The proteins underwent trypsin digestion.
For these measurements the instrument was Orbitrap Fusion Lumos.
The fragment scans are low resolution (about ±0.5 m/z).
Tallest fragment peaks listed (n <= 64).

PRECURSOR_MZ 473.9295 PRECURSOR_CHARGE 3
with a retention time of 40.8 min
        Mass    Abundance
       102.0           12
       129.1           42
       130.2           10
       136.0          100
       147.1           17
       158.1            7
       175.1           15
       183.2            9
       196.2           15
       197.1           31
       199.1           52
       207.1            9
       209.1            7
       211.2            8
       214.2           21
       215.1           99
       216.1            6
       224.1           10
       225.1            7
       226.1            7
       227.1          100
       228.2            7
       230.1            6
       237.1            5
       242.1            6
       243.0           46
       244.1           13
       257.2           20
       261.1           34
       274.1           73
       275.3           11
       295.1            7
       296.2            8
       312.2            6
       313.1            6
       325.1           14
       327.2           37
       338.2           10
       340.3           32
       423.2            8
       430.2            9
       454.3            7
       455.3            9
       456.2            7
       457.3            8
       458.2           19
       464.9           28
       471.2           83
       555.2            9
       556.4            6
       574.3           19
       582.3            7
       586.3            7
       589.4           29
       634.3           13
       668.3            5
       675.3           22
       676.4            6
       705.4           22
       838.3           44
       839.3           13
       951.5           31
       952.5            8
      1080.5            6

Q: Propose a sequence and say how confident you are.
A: IEPEIYTTPTKK (confidence 0.99)

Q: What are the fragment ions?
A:
m/z 147.1: y1
m/z 237.1: y4++
m/z 574.3: y5
m/z 675.3: y6
m/z 338.2: y6++
m/z 838.3: y7
m/z 951.5: y8
m/z 1080.5: y9
m/z 589.4: y10++
m/z 243.0: b2
m/z 340.3: b3
m/z 582.3: b5
m/z 129.1: y1-H2O
m/z 257.2: y2-H2O
m/z 455.3: y4-H2O
m/z 215.1: a2
m/z 136.0: Y immonium
m/z 676.4: y6 iso1
m/z 839.3: y7 iso1
m/z 952.5: y8 iso1